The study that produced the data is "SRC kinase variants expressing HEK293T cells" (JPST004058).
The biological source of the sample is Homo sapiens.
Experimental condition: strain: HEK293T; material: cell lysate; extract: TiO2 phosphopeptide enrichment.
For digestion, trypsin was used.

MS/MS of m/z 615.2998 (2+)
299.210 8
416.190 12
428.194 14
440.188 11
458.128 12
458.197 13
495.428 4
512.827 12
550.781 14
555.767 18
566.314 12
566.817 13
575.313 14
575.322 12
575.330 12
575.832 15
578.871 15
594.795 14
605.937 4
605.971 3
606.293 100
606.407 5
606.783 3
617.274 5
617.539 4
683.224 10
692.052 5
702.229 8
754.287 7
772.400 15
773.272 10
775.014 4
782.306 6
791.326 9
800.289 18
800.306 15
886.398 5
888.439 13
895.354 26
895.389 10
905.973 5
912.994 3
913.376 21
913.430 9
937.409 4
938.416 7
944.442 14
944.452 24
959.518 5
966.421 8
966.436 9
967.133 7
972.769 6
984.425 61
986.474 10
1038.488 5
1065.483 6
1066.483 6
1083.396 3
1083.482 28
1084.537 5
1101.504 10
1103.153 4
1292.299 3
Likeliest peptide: ERGDY[Phospho]VLAVK [secure]
Elemental formula: C51H85N14O19P | Calculated mass: 1228.5853 Da | Precursor mass error: -0.2 ppm | Bond coverage: 7 of 9 | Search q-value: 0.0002 | Source protein: Filamin-B (FLNB, O75369) | Taxon: Homo sapiens | Order not fixed by the main ion series: G3-D4, Y5-V6
What each peak is: 440.188 = b4-H2O | 458.128 = internal DY[Phospho]V | 458.197 = b4 | 550.781 = y9++ | 566.314 = precursor-H3PO4++ | 566.817 = precursor-H3PO4++ iso1 | 606.293 = precursor-H2O++ | 606.783 = precursor-NH3++ | 683.224 = b5-H2O | 772.400 = y6 | 800.289 = b6 | 895.354 = b7-H2O | 913.376 = b7 | 944.452 = y8 | 966.421 = b8-H2O | 984.425 = b8 | 1065.483 = b9-H2O | 1066.483 = b9-H2O iso1 | 1083.482 = b9